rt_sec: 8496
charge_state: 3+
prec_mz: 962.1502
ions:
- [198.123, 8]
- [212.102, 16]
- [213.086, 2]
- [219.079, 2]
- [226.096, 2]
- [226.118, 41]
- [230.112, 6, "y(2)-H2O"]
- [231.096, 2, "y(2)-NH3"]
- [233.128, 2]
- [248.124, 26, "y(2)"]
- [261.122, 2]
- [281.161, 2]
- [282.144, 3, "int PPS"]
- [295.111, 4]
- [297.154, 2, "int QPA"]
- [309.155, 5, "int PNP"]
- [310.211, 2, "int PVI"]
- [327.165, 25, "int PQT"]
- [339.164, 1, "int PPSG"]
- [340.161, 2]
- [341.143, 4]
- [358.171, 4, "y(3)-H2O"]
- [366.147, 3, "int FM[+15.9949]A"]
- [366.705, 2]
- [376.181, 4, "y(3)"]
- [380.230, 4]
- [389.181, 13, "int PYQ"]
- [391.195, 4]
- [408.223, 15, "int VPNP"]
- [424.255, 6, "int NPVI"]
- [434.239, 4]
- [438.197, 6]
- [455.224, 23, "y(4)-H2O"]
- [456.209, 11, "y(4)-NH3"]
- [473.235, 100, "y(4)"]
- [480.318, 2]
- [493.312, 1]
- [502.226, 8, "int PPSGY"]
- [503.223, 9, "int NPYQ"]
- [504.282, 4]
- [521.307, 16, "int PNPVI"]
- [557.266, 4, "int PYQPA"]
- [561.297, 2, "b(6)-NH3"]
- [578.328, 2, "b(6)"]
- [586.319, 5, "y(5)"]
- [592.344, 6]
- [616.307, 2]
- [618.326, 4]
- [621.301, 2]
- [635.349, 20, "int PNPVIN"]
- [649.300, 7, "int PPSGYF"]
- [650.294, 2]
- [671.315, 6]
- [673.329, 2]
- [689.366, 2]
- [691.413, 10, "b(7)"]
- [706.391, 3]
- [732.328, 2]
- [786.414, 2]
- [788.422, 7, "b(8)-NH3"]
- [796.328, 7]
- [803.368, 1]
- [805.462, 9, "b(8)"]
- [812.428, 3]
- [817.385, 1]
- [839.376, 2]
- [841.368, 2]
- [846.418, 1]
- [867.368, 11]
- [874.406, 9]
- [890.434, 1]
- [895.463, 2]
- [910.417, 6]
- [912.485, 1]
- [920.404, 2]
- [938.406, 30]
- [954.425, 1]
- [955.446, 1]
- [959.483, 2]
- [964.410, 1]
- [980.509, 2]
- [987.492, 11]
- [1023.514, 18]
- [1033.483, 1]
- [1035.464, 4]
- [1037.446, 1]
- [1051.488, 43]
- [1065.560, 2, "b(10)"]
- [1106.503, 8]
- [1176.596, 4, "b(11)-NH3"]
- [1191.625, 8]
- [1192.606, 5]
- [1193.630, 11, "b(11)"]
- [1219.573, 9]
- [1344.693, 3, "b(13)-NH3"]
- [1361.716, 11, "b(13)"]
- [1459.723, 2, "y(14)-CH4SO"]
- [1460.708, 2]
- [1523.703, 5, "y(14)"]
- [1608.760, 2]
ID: AVPNPVINPYQPAPPSGYFM[+15.9949]AAIPQTQ, good
Mods: oxidation on M20 | Calculated mass: 2883.4266 Da | Intensity explained: 53% | Bonds covered: 10 of 26 | From protein: Polyadenylate-binding protein 1 (Pabpc1, P29341) | Position in protein: 391-417 | Taxon: Mus musculus | Measured neutral mass: 2883.429 Da | Specificity: one end was not made by the enzyme

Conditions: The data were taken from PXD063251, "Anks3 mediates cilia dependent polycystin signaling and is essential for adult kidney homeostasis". Material from Mus musculus was analysed. Conditions of this sample: strain: Pkd1 flox/flox; Pax8rtTA; TetOCre; material: primary kidney cell culture; extract: anti-Anks3 immunoprecipitate, 75 kDa gel band. Digested with trypsin. Instrument for these spectra: Q Exactive Plus.